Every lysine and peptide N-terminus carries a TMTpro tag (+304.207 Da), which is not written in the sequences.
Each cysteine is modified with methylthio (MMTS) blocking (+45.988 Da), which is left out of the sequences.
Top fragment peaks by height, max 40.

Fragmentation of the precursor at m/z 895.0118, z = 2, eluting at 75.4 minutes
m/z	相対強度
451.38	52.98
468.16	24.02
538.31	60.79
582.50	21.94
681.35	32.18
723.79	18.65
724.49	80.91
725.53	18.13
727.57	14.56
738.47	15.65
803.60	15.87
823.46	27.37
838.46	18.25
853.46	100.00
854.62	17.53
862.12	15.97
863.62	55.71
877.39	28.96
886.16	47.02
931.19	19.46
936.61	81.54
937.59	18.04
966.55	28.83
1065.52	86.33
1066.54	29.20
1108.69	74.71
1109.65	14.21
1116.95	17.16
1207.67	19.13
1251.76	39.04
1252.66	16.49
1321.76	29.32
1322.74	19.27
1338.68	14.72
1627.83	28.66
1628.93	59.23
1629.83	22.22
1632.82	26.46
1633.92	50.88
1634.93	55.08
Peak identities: 853.46 -> b(5), 1065.52 -> b(7), 936.61 -> y(5), 724.49 -> y(3), 1108.69 -> y(7), 538.31 -> y(2), 451.38 -> y(1), 886.16 -> p-H2O^2+, 1251.76 -> b(8), 681.35 -> b(3), 1321.76 -> y(9), 1066.54 -> b(7) iso1, 966.55 -> b(6), 823.46 -> y(4), 468.16 -> b(1), 582.50 -> b(2), 1322.74 -> y(9) iso1, 1207.67 -> y(8), 725.53 -> y(3) iso1, 937.59 -> y(5) iso1, 854.62 -> b(5) iso1, 1252.66 -> b(8) iso1, 738.47 -> b(4), 1338.68 -> b(9), 1109.65 -> y(7) iso1
Call: YNVGDLVWSK
Match confidence: 0.99
Competing matches: n/a
Modifications: only the fixed ones
Monoisotopic mass: 1788.0067 Da
Protein match: Histone-lysine N-methyltransferase NSD2 (NSD2, O96028)
Location: 220-229
Taxon: Homo sapiens
Observed mass: 1788.009 Da
Stretches of unproven order: none

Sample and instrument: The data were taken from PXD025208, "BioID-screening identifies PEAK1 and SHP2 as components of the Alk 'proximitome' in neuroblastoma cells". Derived from Homo sapiens. Recorded for this sample: strain: neuroblastoma cell line expressing inducible ALK-BirA*; material: cells; extract: streptavidin pull-down of biotinylated proteins. Proteins were cut into peptides with trypsin. MS2 spectra: CID, acquired on Orbitrap Fusion Lumos. The fragment scans are low resolution (about ±0.5 m/z).